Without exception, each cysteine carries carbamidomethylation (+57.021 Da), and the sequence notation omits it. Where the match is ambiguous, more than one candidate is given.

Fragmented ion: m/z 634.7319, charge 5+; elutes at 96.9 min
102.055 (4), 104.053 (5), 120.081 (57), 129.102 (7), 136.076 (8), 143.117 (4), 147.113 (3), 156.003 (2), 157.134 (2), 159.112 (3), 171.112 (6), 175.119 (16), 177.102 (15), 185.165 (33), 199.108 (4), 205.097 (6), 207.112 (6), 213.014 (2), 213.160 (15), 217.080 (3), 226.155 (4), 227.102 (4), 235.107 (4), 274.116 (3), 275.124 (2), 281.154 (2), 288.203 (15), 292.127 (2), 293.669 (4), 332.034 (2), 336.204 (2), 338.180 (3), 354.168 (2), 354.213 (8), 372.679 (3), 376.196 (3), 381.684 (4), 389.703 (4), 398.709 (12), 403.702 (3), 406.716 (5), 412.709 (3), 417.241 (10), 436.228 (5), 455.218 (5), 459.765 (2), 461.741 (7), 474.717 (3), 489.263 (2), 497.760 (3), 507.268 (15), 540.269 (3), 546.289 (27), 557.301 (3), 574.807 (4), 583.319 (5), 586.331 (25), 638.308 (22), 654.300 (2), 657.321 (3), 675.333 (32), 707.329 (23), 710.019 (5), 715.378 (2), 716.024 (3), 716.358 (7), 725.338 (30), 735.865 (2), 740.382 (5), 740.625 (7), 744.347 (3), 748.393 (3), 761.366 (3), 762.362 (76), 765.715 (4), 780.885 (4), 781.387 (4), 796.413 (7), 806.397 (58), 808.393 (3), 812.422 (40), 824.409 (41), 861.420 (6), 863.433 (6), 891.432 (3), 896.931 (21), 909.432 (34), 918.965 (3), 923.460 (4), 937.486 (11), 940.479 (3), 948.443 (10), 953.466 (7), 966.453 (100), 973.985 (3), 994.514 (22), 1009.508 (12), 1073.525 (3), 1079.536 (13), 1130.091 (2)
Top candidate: VLAYFRPIDEEDATLRDPKQPEPLNSR
Reliability: 0.90
Modifications: none
Molecular formula: C140H221N39O45
Theoretical neutral mass: 3168.6204 Da
Intensity explained: 23%
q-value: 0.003
From protein: Calcineurin B homologous protein 2 (Chp2, Q9D869)
Residues: 86-112
Order taken from the database: V1-L2, A3-D17, P18-K19, P23-L24, N25-S26
Peaks accounted for: 102.055 (immonium E), 120.081 (immonium F), 136.076 (immonium Y), 175.119 (y1), 185.165 (a2), 213.160 (b2), 293.669 (y5++), 354.213 (internal PKQ), 376.196 (y3), 406.716 (y7++), 461.741 (y8-H2O++), 574.807 (y10-NH3++), 583.319 (y10++), 586.331 (y5), 715.378 (y6), 812.422 (y7), 923.460 (y8-NH3), 940.479 (y8)
Further peaks fit a co-eluting peptide: AVQHAMSVIGFSEEEIR (3+, m/z 634.99): 171.112 (b2), 288.203 (y2), 436.228 (b4), 507.268 (b5), 546.289 (y4), 638.308 (b6), 675.333 (y5), 725.338 (b7), 762.362 (y6), 824.409 (b8), 909.432 (y7), 937.486 (b9), 966.453 (y8), 994.514 (b10), 1079.536 (y9)

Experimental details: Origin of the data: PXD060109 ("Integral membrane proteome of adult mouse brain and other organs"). The specimen is from Mus musculus. The sample: genotype: wild type; material: intestine; extract: integral membrane fraction (carbonate-extracted); time: adult. Proteins were subjected to digestion with trypsin.